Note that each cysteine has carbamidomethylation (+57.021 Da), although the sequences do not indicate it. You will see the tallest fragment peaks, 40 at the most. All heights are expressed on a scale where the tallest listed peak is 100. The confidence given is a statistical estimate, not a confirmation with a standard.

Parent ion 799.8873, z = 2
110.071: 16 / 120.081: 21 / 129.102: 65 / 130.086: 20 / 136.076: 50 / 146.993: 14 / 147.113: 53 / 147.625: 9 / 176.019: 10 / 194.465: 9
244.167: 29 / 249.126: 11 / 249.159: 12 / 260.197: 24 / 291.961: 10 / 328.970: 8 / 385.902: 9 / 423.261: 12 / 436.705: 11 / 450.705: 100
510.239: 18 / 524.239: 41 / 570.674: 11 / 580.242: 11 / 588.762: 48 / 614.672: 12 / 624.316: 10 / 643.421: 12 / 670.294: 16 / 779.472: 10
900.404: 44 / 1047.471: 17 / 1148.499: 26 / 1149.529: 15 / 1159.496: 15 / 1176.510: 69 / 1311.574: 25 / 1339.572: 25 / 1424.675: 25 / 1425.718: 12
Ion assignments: 110.07 -> Imm-H | 120.08 -> Imm-F | 129.10 -> y1-H2O | 130.09 -> y1-NH3 | 136.08 -> Imm-Y | 147.11 -> y1 | 260.20 -> y2 | 423.26 -> y3 | 450.71 -> b7^2+ | 524.24 -> b8^2+ | 580.24 -> b9-NH3^2+ | 588.76 -> b9^2+ | 670.29 -> b10^2+ | 900.40 -> b7 | 1047.47 -> b8 | 1159.50 -> b9-NH3 | 1176.51 -> b9 | 1311.57 -> a10 | 1339.57 -> b10
Proposed peptides: {"HRVTM(+31.99)NEFEYLK": "very low, 35%"}
Observed mass: 1597.760 Da

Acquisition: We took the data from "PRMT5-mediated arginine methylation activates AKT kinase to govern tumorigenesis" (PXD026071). The sample was taken from Homo sapiens. Experimental condition: strain: HEK293T; material: cells; genotype: HA-AKT1 overexpression; time: 48 h post transfection; extract: HA immunoprecipitation, AKT1 gel band. Protease used: trypsin. Fragmentation: HCD; instrument: Orbitrap Fusion Lumos.